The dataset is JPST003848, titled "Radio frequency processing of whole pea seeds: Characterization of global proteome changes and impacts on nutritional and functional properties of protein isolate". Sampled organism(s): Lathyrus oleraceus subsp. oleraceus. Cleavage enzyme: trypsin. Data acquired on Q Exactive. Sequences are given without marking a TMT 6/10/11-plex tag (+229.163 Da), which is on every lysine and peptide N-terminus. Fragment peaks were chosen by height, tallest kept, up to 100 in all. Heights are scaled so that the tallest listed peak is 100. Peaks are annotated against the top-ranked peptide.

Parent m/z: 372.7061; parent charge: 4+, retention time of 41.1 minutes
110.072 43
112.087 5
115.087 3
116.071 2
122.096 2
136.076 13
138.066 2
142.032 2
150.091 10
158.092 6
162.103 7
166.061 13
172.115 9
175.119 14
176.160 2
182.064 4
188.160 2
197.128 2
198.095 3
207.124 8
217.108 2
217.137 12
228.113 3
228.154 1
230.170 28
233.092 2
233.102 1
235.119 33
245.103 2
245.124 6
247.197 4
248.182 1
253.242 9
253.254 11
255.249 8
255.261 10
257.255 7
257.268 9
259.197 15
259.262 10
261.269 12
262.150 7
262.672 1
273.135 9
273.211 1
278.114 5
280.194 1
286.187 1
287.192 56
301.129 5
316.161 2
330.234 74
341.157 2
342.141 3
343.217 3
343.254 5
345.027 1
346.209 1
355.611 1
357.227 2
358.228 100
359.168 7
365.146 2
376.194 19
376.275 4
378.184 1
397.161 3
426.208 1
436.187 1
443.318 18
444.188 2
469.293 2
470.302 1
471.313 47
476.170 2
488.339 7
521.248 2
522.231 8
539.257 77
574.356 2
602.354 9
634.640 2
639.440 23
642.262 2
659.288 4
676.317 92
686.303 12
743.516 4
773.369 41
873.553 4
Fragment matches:
175.119 → y1
262.150 → y2
376.194 → y3
539.257 → y4
676.317 → y5
773.369 → y6
287.192 → b1
358.228 → b2
471.313 → b3
602.354 → b4
158.092 → y1-NH3
245.124 → y2-NH3
359.168 → y3-NH3
521.248 → y4-H2O
522.231 → y4-NH3
659.288 → y5-NH3
378.184 → y6-H2O++
259.197 → a1
330.234 → a2
443.318 → a3
574.356 → a4
207.124 → int(PH-CO)
235.119 → int(PH)
273.135 → int(HY-CO)
278.114 → int(YN)
301.129 → int(HY)
365.146 → int(YNS)
110.072 → imm. H
112.087 → imm. R-NH3
136.076 → imm. Y
230.170 → whole tag
Candidate: GALMLPHYNSR
Conf.: 0.99
Lower-ranked matches: none
Calculated mass: 1486.7918 Da
Precursor mass error: +2.4 ppm
Share of listed intensity explained: 74%
Backbone bonds with an ion: 10 of 10
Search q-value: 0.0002
Neutral mass: 1486.795 Da